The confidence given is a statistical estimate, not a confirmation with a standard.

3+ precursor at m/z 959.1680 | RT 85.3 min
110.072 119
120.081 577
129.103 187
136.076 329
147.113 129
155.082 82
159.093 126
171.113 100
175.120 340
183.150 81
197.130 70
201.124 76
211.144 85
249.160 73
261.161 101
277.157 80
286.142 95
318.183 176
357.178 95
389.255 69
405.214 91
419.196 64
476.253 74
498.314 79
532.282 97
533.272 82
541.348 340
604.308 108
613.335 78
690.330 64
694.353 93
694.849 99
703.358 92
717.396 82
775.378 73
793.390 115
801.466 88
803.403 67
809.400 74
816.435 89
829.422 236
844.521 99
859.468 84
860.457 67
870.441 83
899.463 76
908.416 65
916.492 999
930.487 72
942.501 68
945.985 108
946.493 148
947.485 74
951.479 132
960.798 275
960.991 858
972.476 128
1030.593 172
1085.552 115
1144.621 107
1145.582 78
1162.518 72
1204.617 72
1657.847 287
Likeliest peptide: FNGLAWLFLGVPTSSSLLYKEEFEK (tentative, 50%); or FNGLAWLFLGVPTSSSLIYKEEFEK (speculative, 10%); or none of these (tentative, 40%)
Fragment assignments, assuming the first:
120.081,Imm-F
129.103,y1-H2O
136.076,Imm-Y
147.113,y1
159.093,Imm-W
286.142,int. PTS
318.183,int. FLG
405.214,y3-H2O
809.400,y6
829.422,y14 2+
870.441,y15-NH3 2+
972.476,y7
1085.552,y8
1657.847,y14

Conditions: Digestion was done with trypsin. Dissociation method: HCD.